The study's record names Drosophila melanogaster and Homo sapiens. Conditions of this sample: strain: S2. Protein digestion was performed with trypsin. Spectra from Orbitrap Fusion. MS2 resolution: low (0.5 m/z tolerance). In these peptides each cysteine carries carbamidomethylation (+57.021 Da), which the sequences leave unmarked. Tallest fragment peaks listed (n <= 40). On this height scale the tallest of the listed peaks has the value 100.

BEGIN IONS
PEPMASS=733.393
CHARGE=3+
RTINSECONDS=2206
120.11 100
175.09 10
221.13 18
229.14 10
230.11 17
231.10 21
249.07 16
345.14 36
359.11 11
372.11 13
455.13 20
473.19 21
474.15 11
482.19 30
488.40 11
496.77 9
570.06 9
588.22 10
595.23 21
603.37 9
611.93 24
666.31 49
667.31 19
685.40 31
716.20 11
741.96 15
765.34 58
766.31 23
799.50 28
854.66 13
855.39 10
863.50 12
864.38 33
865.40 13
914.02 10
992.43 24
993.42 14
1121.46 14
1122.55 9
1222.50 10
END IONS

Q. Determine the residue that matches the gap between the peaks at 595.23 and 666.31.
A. Taking the difference yields 71.08, in agreement with alanine (A), residue mass 71.04.

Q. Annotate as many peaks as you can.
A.
* 175.09 = y_1
* 345.14 = y_3
* 482.19 = y_4
* 595.23 = y_5
* 666.31 = y_6
* 765.34 = y_7
* 864.38 = y_8
* 992.43 = y_9
* 496.77 = y_9++
* 1121.46 = y_10
* 1222.50 = y_11
* 611.93 = y_11++
* 685.40 = y_12++
* 741.96 = y_13++
* 799.50 = y_14++
* 863.50 = y_15++
* 914.02 = y_16++
* 372.11 = b_3
* 473.19 = b_4
* 716.20 = b_6
* 455.13 = b_4-H2O
* 120.11 = imm(F)
* 667.31 = y_6 M+1
* 766.31 = y_7 M+1
* 865.40 = y_8 M+1
* 993.42 = y_9 M+1
* 1122.55 = y_10 M+1

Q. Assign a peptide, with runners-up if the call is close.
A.
1. (-17.03)-QLFTQDLFTEQVVALHAVR (prob. 99%)

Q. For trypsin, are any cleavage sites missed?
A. It has none.

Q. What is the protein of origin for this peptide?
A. Integrator complex subunit 2 (IntS2, Q9VX31, Drosophila melanogaster), residues 468 to 486.

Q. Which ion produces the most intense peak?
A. At m/z 120.11 the ion is imm(F), which denotes the immonium ion of phenylalanine.